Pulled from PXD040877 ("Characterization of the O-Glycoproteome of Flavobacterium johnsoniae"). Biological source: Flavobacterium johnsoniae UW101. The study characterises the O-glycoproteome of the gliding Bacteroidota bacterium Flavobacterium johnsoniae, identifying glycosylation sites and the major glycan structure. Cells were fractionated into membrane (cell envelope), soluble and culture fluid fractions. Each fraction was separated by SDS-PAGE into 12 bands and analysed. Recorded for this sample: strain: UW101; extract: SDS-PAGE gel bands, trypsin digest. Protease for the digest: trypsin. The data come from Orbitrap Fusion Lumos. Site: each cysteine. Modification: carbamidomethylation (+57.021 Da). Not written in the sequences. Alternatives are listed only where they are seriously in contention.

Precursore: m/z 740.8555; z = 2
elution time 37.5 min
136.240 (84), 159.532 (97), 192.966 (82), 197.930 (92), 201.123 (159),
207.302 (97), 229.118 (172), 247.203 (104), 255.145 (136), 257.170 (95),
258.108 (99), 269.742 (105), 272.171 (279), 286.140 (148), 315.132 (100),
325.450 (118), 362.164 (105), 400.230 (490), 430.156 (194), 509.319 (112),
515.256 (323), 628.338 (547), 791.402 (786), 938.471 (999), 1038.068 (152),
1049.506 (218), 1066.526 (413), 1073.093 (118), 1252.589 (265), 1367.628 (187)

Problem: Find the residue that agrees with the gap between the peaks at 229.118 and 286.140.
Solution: Peak-to-peak difference 57.022; matches glycine (G), residue mass 57.021.

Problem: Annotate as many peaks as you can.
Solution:
201.123: a2
229.118: b2
255.145: y2-NH3
258.108: internal-EQ
272.171: y2
286.140: b3
315.132: internal-GEQ
400.230: y3
430.156: internal-DGEQ
515.256: y4
628.338: y5
791.402: y6
938.471: y7
1049.506: y8-NH3
1066.526: y8
1252.589: y10
1367.628: y11

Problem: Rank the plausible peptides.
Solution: IDGEQFYLDQPR - confident, 99%

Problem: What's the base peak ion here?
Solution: For m/z 938.471, the assignment is y7: the last 7 residues (FYLDQPR), charge 1+.

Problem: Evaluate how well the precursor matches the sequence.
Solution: The deviation from the calculated m/z of 740.8570 is -2.0 ppm.

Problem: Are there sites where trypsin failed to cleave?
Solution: No missed cleavages.